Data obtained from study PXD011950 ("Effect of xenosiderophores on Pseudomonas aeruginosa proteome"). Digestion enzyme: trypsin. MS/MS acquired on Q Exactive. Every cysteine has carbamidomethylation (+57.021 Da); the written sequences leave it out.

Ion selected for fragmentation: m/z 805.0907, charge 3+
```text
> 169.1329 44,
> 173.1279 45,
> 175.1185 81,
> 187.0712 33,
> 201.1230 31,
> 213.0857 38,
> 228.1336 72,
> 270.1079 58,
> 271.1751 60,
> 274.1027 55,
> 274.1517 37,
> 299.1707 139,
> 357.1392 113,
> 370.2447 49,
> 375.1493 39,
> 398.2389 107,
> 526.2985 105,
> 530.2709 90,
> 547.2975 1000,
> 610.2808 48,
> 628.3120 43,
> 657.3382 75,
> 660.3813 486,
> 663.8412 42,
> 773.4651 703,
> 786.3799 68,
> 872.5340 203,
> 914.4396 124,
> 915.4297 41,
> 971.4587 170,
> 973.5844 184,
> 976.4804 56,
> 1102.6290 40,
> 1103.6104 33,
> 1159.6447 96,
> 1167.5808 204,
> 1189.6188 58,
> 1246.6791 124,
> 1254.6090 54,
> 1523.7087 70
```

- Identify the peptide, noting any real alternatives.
  VGAAVQMEQGPVSGETVLLPFQR - 99%

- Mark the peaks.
  547.2975 y4
773.4651 y6
660.3813 y5
1167.5808 b12
872.5340 y7
973.5844 y8
971.4587 b10
299.1707 b4
914.4396 b9
1246.6791 y11
398.2389 b5
526.2985 b6
1159.6447 y10
530.2709 y4-17
175.1185 y1
657.3382 b7
228.1336 b3
1523.7087 b16-18
786.3799 b8
271.1751 a4
274.1027 internal-SGE
1254.6090 b13
370.2447 a5
173.1279 internal-TV-28
1102.6290 y9
375.1493 internal-SGET
274.1517 y4^2
187.0712 internal-GE
201.1230 internal-TV

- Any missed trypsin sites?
  The peptide contains none.